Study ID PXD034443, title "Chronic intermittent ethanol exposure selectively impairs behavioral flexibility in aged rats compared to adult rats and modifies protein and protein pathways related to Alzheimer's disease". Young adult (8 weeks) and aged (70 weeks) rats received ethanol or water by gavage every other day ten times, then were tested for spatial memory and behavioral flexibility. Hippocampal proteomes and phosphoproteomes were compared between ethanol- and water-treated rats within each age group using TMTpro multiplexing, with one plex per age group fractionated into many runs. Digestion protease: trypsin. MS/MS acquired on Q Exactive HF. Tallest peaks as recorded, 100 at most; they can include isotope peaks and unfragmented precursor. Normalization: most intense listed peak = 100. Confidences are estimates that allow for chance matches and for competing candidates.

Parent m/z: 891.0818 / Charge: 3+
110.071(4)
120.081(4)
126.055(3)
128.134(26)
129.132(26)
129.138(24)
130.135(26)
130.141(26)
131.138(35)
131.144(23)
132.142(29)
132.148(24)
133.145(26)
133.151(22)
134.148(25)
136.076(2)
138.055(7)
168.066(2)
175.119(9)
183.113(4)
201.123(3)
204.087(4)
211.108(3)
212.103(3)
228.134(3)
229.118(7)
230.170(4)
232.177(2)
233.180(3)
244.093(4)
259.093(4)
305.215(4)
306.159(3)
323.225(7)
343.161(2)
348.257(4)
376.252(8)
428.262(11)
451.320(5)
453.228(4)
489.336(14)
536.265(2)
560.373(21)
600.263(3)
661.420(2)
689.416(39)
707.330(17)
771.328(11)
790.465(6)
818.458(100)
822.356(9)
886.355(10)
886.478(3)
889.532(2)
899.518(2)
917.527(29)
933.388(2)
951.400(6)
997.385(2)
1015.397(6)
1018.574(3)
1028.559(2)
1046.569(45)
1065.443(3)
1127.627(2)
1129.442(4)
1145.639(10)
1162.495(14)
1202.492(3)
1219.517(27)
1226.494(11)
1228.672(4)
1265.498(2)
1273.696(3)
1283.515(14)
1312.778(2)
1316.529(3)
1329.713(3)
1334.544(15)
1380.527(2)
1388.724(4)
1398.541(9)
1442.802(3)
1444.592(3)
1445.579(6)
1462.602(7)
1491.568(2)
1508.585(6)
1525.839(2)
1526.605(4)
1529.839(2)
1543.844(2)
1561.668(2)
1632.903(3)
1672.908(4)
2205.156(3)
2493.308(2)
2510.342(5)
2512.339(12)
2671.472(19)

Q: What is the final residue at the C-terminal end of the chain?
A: The residue is arginine (R).

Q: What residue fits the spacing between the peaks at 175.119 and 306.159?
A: Measured gap 131.040 versus residue mass 131.040: a match to methionine (M).

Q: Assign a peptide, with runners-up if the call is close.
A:
* [TMTpro]-ALAEEVEVQDGPNEDGNM[Oxidation]FMR [confident]

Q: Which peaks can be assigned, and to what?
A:
mz,ion
818.458,b5
1046.569,b7
689.416,b4
131.138,reporter
132.142,reporter
917.527,b6
1219.517,y11-CH4SO
129.132,reporter
130.135,reporter
128.134,reporter
130.141,reporter
133.145,reporter
134.148,reporter
129.138,reporter
132.148,reporter
131.144,reporter
133.151,reporter
560.373,b3
707.330,y6-CH4SO
1334.544,y12-CH4SO
489.336,b2
1162.495,y10-CH4SO
1283.515,y11
771.328,y6
1226.494,y10
1145.639,b8
886.355,y7
175.119,y1
822.356,y7-CH4SO
1398.541,y12
376.252,b1
1462.602,y13-CH4SO
229.118,int(EV)
790.465,a5
1508.585,y13-H2O
951.400,y8-CH4SO
1015.397,y8
1129.442,y9
305.215,whole tag
1526.605,y13
244.093,int(QD)
259.093,int(EE)
453.228,y3
1388.724,b10
120.081,Imm-F
348.257,a1
201.123,int(EV-CO)
1065.443,y9-CH4SO
306.159,y2
212.103,int(PN)
228.134,int(VQ)
211.108,int(EV-H2O)
1018.574,a7
600.263,y4
1273.696,b9
1380.527,y12-H2O
1127.627,b8-H2O
1265.498,y11-H2O
1561.668,y14-CH4SO
997.385,y8-H2O
889.532,a6
1028.559,b7-H2O
343.161,int(VQD)
899.518,b6-H2O
536.265,y4-CH4SO
661.420,a4

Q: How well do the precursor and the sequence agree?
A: m/z calculated: 891.0815. Resulting error: +0.4 ppm.